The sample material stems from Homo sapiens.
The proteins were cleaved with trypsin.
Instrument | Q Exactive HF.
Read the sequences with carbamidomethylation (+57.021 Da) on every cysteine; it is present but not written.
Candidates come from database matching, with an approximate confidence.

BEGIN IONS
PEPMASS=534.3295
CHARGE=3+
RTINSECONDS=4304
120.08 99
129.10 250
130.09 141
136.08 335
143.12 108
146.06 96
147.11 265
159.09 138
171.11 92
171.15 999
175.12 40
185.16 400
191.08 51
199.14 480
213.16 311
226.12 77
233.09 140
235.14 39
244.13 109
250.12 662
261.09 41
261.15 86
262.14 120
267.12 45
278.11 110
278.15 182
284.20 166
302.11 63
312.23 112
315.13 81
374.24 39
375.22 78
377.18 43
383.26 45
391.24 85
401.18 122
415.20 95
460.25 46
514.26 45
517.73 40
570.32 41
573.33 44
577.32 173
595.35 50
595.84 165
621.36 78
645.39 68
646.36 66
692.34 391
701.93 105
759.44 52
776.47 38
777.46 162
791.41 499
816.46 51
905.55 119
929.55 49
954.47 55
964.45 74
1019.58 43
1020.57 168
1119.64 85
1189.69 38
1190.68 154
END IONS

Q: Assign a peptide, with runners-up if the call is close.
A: VVLVAVDKGVFVLN[Deamidated]K [very likely]

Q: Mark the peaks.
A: 147.11 [y1 +K], 262.14 [y2 +N[Deamidated]], 375.22 [y3 +L], 621.36 [y5 +FV], 777.46 [y7 +GV], 905.55 [y8 +K], 1020.57 [y9 +D], 1119.64 [y10 +V], 1190.68 [y11 +A], 595.84 [y11²⁺], 645.39 [y12²⁺ +V], 701.93 [y13²⁺ +L], 199.14 [b2 +VV], 312.23 [b3 +L], 129.10 [y1-H2O], 130.09 [y1-NH3], 244.13 [y2-H2O], 171.15 [a2], 284.20 [int(LVA)], 383.26 [int(VLVA)], 120.08 [Imm-F]

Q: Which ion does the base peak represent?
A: m/z 171.15 = a2; the first 2 residues (VV), charge 1+, minus CO.